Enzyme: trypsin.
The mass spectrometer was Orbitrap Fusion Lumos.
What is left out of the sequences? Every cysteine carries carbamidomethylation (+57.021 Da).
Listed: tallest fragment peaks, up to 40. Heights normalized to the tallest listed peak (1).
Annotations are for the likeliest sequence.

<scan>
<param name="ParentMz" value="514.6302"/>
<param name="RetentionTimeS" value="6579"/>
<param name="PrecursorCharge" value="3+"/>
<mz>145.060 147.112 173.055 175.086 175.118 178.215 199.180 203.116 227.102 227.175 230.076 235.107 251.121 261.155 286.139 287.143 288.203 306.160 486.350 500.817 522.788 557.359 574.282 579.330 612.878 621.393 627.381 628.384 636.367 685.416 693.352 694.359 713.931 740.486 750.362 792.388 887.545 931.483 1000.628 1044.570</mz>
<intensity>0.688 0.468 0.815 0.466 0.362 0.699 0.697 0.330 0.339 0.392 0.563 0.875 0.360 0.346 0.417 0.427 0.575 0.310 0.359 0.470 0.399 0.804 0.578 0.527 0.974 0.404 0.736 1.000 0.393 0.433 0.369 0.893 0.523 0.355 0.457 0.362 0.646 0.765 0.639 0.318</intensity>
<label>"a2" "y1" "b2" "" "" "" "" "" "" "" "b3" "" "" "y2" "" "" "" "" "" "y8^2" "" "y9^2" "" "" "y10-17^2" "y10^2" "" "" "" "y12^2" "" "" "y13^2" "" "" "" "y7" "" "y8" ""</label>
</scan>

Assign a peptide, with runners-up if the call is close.
DGGAQLLFRPLLNK [high]

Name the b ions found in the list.
b2 and b3.

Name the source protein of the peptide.
Anoctamin-10 (ANO10, Q9NW15), residues 45 to 58.

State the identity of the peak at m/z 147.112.
That's y1 at m/z 147.112, in other words the last residue (K), charge 1+.

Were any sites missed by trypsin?
Missed cleavages: none.